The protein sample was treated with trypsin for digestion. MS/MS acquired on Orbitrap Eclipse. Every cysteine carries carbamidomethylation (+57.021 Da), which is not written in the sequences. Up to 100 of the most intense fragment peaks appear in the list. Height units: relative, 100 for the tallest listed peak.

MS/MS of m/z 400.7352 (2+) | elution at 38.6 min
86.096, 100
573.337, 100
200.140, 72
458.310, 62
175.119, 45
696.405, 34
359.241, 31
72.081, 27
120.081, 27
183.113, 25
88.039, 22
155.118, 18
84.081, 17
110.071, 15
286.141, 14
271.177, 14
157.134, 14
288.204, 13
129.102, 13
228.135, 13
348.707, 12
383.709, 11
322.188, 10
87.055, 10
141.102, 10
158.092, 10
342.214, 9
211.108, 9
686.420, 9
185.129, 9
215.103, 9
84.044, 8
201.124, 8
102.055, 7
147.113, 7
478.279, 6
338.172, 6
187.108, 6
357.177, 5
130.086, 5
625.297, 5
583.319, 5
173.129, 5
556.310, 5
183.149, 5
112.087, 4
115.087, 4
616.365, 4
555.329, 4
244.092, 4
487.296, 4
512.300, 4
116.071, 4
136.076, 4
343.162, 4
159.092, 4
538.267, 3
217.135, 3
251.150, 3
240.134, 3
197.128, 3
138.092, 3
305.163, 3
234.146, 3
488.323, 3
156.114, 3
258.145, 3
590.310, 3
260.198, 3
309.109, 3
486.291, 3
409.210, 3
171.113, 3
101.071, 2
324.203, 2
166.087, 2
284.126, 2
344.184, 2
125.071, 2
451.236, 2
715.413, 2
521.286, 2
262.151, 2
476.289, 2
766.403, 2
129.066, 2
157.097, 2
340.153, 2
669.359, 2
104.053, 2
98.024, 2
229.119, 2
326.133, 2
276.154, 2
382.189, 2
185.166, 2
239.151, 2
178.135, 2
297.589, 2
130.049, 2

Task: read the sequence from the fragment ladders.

A neutral mass of 799.456 Da follows from the precursor at m/z 400.7352 with charge 2+.

From a start of water plus a proton (19.018), the y ions read from the C-terminal end:
y1 175.119: +156.101 = R
y2 288.204: +113.085 = L/I
y3 359.241: +71.037 = A
y4 458.310: +99.069 = V
y5 573.337: +115.027 = D
y6 686.420: +113.083 = L/I
Delta mass, final y ion to intact peptide (MH+): 114.04 = N

b ladder, starting at 1.007 for a proton, read from the N-terminus:
b2 228.135: +227.128 = possibly A + R, or L/I + N, or Q + V (order not shown)
b3 343.162: +115.027 = D

Peptide match NLDVALR; calc. mass 799.455 Da. The ladders do not distinguish L from I.

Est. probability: 0.99
Interpreted peaks:
72.08 V immonium
86.10 L/I immonium
87.06 a1
88.04 D immonium
112.09 R-NH3 immonium
157.13 internal AL-CO
158.09 y1-NH3
171.11 internal VA
175.12 y1
185.13 internal AL
187.11 internal DV-CO
200.14 a2
201.12 internal LD-CO
211.11 b2-NH3
215.10 internal DV
228.14 b2
229.12 internal LD
271.18 y2-NH3
286.14 internal DVA
288.20 y2
326.13 b3-NH3
342.21 y3-NH3
343.16 b3
359.24 y3
458.31 y4
555.33 y5-H2O
556.31 y5-NH3
573.34 y5
686.42 y6